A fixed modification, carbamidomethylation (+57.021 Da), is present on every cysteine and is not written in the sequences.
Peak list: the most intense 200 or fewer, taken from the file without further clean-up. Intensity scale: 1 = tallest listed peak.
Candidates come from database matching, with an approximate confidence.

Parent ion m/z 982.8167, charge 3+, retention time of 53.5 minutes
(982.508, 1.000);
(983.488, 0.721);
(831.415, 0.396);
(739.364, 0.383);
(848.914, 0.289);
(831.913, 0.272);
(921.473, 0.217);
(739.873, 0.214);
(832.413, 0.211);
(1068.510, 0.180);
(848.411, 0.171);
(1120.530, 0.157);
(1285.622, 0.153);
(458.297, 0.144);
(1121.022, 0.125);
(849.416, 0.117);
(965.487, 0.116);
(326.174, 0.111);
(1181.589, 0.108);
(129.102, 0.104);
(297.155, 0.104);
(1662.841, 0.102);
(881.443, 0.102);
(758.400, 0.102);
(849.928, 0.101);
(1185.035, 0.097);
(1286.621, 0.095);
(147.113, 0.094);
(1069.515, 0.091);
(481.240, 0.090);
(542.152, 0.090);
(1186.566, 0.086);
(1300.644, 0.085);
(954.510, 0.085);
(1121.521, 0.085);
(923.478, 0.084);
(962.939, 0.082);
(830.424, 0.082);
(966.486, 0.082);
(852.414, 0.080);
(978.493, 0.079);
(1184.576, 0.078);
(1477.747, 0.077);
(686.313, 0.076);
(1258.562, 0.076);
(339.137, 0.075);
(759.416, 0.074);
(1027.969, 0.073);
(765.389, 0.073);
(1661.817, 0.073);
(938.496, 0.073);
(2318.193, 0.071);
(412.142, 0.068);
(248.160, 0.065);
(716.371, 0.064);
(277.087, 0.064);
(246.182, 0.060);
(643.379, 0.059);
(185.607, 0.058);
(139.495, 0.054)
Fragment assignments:
ion	m/z
y1+	147.113
y2+	248.160
y4+	458.297
y6+	643.379
y7+	758.400
y8+	921.473
y9+	1068.510
y10+	1181.589
y13+	1477.747
y13++	739.364
y15+	1661.817
y15++	831.415
b12+	1186.566
b13+	1285.622
y1-H2O+	129.102
b9-H2O+	881.443
int(PAQ)	297.155
int(PSPAQ)	481.240
y15++ iso1	831.913
y15++ iso2	832.413
y9+ iso1	1069.515
b13+ iso1	1286.621
Matches: {"MGQLGLGNQTDAVPSPAQIM[Oxidation]YN[Deamidated]GQPITK": "probable, 90%"}
Mods: oxidation on M20 and deamidation on N22
Chemical formula: C126H204N34O43S2
Calculated monoisotopic mass: 2945.4263 Da
Matched intensity: 38%
Bond coverage: 11 of 27
Source protein: Protein RCC2 (RCC2, Q9P258)
Residues the ladder does not order: M1-A12, P14-S15, P16-Q18, G23-Q24, P25-I26

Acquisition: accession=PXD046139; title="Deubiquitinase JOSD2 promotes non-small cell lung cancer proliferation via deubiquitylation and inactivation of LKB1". In terms of species, the sample is from Homo sapiens. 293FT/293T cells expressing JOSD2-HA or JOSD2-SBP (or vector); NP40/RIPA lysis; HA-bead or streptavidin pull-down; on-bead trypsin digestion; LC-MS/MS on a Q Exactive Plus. Conditions of this sample: material: cell lysate affinity pull-down. Proteins were proteolysed with trypsin. Fragmentation was carried out by HCD, with Q Exactive Plus as the instrument.